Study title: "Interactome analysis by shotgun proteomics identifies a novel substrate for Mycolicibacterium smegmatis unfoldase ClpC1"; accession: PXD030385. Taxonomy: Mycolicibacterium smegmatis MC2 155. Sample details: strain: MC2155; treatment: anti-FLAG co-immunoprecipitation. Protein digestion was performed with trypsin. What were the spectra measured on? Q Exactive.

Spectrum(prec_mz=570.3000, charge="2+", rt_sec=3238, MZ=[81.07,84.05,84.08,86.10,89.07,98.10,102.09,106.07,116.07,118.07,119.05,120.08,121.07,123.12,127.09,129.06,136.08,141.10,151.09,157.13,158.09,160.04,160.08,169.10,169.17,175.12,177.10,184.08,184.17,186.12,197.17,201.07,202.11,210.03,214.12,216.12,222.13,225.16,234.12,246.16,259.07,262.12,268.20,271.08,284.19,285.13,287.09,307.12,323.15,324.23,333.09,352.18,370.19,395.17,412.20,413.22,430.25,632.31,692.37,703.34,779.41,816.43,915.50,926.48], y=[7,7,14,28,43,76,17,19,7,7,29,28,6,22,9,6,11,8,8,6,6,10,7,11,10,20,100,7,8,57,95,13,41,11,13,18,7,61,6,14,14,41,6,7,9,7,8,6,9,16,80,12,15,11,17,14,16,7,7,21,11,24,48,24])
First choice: NVFSYVPGTR - almost certain, 99%
Modifications: none; Elemental formula: C52H78N14O15; Calculated monoisotopic mass: 1138.5771 Da; Share of listed intensity explained: 16%; Bond coverage: 5 of 9; Measured neutral mass: 1138.585 Da; Order not shown by the fragments: N1-V2, Y5-V6, P7-T9
Assignments:
- 186.12: a2
- 120.08: Imm-F
- 926.48: y8
- 175.12: y1
- 430.25: y4
- 413.22: y4-NH3
- 214.12: b2
- 136.08: Imm-Y
- 779.41: y7
- 692.37: y6
- 158.09: y1-NH3